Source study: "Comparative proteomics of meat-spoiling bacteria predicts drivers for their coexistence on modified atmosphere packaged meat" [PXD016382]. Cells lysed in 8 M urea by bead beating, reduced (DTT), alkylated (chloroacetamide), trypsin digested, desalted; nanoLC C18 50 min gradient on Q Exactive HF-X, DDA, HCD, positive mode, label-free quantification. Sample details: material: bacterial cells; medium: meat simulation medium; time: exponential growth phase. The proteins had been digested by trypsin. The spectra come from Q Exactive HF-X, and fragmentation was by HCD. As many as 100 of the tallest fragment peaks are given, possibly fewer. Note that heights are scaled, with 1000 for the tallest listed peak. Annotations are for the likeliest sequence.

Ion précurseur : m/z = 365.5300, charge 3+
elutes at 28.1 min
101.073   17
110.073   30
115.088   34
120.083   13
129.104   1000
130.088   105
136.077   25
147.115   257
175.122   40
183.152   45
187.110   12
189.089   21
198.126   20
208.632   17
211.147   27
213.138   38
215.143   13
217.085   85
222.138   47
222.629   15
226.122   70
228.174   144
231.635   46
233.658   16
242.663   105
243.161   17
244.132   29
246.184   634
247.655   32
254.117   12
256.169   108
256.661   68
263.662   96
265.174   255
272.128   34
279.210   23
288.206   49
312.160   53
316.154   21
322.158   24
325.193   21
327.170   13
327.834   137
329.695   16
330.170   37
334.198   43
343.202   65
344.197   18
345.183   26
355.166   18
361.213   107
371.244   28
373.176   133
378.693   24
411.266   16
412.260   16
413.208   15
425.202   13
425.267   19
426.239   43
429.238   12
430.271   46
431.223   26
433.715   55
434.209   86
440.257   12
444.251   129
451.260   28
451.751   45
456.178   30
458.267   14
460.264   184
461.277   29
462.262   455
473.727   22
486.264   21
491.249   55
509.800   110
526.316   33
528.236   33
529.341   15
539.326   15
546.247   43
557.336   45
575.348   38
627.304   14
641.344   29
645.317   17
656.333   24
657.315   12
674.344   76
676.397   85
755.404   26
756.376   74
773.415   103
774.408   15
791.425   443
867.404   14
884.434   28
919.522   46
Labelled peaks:
m/z 101.07: imm. Q
m/z 110.07: imm. H
m/z 175.12: y1
m/z 183.15: a2
m/z 211.15: b2
m/z 213.14: y3^2+
m/z 263.66: y4^2+
m/z 288.21: y2
m/z 327.83: y8^3+
m/z 378.69: y6^2+
m/z 425.27: y3
m/z 433.72: y7-H2O^2+
m/z 434.21: y7-NH3^2+
m/z 491.25: y8^2+
m/z 526.32: y4
m/z 641.34: y5
m/z 756.38: y6
m/z 867.40: y7-NH3
m/z 884.43: y7
Candidate: IPQN[Deamidated]DTHIR 0.90
Mods: deamidation on N4; Elemental formula: C46H75N15O16; Calculated mass: 1093.5516 Da; Precursor error: +15.1 ppm; Explained intensity: 13%; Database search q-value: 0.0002; Measured neutral mass: 1093.568 Da; Order taken from the database: none